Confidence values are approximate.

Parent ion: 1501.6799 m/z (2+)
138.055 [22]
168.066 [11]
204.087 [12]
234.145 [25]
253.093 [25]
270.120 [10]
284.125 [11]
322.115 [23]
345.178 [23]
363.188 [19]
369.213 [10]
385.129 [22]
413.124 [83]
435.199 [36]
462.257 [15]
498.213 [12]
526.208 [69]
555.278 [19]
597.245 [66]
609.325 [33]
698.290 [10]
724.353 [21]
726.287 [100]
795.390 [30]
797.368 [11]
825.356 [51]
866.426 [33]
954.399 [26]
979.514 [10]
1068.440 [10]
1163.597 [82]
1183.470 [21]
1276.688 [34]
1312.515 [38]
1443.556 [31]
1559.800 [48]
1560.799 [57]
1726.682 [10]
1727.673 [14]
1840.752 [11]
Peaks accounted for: 234.15 (y2 +SK), 363.19 (y3 +E), 462.26 (y4 +V), 609.33 (y5 +F), 724.35 (y6 +D), 795.39 (y7 +A), 866.43 (y8 +A), 979.51 (y9 +L), 1163.60 (y11 +PS), 1276.69 (y12 +L), 1559.80 (y15 +PAD), 253.09 (b2 +(fo)-SH), 413.12 (b3 +C(cam)), 526.21 (b4 +I), 597.25 (b5 +A), 726.29 (b6 +E), 825.36 (b7 +V), 954.40 (b8 +E), 1068.44 (b9 +N), 1183.47 (b10 +D), 1312.52 (b11 +E), 1443.56 (b12 +M), 1726.68 (b15 +PAD), 345.18 (y3-H2O), 385.13 (a3), 498.21 (a4), 698.29 (a6), 797.37 (a7), 284.13 (int(PAD)), 369.21 (int(PSLA)), 555.28 (int(PSLAAD)), 1560.80 (y15+i), 1727.67 (b15+i)
Match: (fo)-SHC(cam)IAEVENDEMPADLPSLAADFVESK - 0.80; else S(fo)HC(cam)IAEVENDEMPADLPSLAADFVESK - 0.10
Localization is not certain.
Species: Homo sapiens | Observed mass: 3001.345 Da

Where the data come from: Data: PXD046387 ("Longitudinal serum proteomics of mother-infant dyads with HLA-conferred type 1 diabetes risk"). The sample comes from Homo sapiens. Sample conditions: material: serum; clinical group: HLA-conferred type 1 diabetes risk. Cleavage enzyme: trypsin. The peptide ions were fragmented by HCD; the mass spectrometer was Q Exactive HF.